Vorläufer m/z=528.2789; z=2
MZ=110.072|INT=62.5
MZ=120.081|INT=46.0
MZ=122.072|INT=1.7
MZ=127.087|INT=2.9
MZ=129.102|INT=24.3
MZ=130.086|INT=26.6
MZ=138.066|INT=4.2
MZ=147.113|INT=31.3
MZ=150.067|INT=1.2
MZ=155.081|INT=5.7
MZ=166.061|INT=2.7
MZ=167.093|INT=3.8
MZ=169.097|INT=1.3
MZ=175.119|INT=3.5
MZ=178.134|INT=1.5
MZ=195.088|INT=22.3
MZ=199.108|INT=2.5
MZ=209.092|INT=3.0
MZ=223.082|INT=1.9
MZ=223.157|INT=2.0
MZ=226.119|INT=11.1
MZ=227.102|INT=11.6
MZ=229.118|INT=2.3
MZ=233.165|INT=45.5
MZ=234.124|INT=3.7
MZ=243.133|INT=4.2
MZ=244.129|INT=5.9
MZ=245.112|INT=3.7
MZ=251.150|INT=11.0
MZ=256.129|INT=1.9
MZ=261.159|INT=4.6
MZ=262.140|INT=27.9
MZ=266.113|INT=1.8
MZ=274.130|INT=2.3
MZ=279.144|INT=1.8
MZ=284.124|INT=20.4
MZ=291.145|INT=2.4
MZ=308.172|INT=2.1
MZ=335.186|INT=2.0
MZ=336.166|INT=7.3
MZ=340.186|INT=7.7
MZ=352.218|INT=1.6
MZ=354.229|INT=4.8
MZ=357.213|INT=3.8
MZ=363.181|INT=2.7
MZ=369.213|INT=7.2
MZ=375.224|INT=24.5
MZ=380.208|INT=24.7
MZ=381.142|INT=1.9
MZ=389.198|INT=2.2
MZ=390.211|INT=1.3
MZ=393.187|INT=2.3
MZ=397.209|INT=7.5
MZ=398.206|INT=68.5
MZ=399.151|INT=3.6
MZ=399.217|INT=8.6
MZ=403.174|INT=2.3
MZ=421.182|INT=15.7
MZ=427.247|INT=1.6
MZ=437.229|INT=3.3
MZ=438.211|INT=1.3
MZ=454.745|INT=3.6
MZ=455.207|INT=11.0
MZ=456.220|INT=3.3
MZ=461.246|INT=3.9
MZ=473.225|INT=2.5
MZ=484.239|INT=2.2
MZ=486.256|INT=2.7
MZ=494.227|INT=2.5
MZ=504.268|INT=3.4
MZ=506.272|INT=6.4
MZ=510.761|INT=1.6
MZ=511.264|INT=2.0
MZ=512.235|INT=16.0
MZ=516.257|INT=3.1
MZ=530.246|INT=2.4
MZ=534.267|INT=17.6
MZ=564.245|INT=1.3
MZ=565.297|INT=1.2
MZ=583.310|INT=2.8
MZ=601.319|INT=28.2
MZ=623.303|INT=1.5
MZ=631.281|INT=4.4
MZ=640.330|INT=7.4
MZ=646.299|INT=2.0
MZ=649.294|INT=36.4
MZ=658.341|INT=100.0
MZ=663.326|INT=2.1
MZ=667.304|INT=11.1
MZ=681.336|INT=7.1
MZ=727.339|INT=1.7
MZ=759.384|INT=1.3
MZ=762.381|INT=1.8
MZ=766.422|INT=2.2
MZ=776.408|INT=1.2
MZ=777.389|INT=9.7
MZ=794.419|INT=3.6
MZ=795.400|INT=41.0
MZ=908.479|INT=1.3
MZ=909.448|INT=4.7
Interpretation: FLHGPELDK, confident
PTMs: none | Elemental formula: C49H74N12O14 | Mass error: -1.4 ppm | Bond coverage: 8 of 8 | Organism: Homo sapiens | Order not fixed by the main ion series: none
Identified fragments: 110.072 imm. H; 120.081 imm. F; 127.087 internal GP-CO; 129.102 y1-H2O+; 130.086 y1-NH3+; 147.113 y1+; 155.081 internal GP; 167.093 internal HG-CO; 195.088 internal HG; 199.108 internal PE-CO; 209.092 internal PE-H2O; 223.157 internal LH-CO; 227.102 internal PE; 229.118 internal LD; 233.165 a2+; 243.133 internal EL; 244.129 y2-H2O+; 245.112 y2-NH3+; 251.150 internal LH; 261.159 b2+; 262.140 y2+; 266.113 internal GPE-H2O; 284.124 internal GPE; 308.172 internal LHG; 340.186 internal PEL; 357.213 y3-H2O+; 375.224 y3+; 380.208 b3-H2O+; 389.198 y7-H2O++; 397.209 internal GPEL; 398.206 y7++; 421.182 internal HGPE; 437.229 b4-H2O+; 454.745 y8++; 486.256 y4-H2O+; 504.268 y4+; 583.310 y5-H2O+; 601.319 y5+; 640.330 y6-H2O+; 658.341 y6+; 663.326 b6-H2O+; 681.336 b6+; 766.422 a7+; 776.408 b7-H2O+; 777.389 y7-H2O+; 794.419 b7+; 795.400 y7+; 908.479 y8+; 909.448 b8+

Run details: The analysed material came from Homo sapiens. The data were collected using HCD fragmentation.